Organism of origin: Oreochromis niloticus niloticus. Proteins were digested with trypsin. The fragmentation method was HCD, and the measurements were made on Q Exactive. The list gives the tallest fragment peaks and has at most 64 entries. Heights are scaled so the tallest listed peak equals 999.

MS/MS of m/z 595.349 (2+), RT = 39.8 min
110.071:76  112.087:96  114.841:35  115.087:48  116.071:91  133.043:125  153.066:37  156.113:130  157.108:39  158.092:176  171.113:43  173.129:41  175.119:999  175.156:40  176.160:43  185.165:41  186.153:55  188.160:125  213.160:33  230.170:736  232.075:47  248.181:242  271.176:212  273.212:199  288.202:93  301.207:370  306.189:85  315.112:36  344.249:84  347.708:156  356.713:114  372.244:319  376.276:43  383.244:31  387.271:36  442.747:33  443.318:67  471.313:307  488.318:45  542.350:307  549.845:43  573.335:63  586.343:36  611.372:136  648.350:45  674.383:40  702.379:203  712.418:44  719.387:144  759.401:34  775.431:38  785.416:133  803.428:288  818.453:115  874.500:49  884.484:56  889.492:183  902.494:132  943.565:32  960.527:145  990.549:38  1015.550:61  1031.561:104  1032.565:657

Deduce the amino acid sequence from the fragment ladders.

Neutral precursor mass: 1188.683 Da, from m/z 595.349 at charge 2+.

Beginning at water plus a proton (19.018), read the y ions from the C-terminus:
y1 175.119: +156.101 = R
y2 288.202: +113.083 = L/I
y3 387.271: +99.069 = V
y4 488.318: +101.047 = T
y5 648.350: +160.032 = C(+57.02)
y6 719.387: +71.037 = A
y7 818.453: +99.066 = V
y8 889.492: +71.039 = A
Going from the last y ion to the whole peptide (MH+): 300.20 = A with the terminal +229.16

Reading the b ions from the N-terminus, with a proton (1.007) as the start:
b1 301.207: +300.200 = A with the terminal +229.16
b2 372.244: +71.037 = A
b3 471.313: +99.069 = V
b4 542.350: +71.037 = A
b5 702.379: +160.029 = C(+57.02)
b6 803.428: +101.049 = T
b7 902.494: +99.066 = V
The gap from the last b ion to the whole peptide (MH+, less water) is 269.19, which corresponds to a gap that fits L/I + R (order open)

With a calculated mass of 1188.685 Da, [TMT6plex]-AAVAC[Carbamidomethyl]TVLR is the matched peptide. Telling L from I takes more than these masses.

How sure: 0.99
Identified fragments: 175.119 y1 | 288.202 y2 | 387.271 y3 | 488.318 y4 | 648.350 y5 | 719.387 y6 | 818.453 y7 | 889.492 y8 | 301.207 b1 | 372.244 b2 | 471.313 b3 | 542.350 b4 | 702.379 b5 | 803.428 b6 | 902.494 b7 | 157.108 y1-18 | 158.092 y1-17 | 271.176 y2-17 | 785.416 b6-18 | 884.484 b7-18 | 273.212 a1 | 344.249 a2 | 443.318 a3 | 674.383 a5 | 775.431 a6 | 874.500 a7 | 586.343 prec-18(2+) | 171.113 int(AV) | 185.165 int(VL-28) | 213.160 int(VL) | 232.075 int(AC[Carbamidomethyl]) | 112.087 R-17 immonium | 133.043 C(cam) immonium | 230.170 whole tag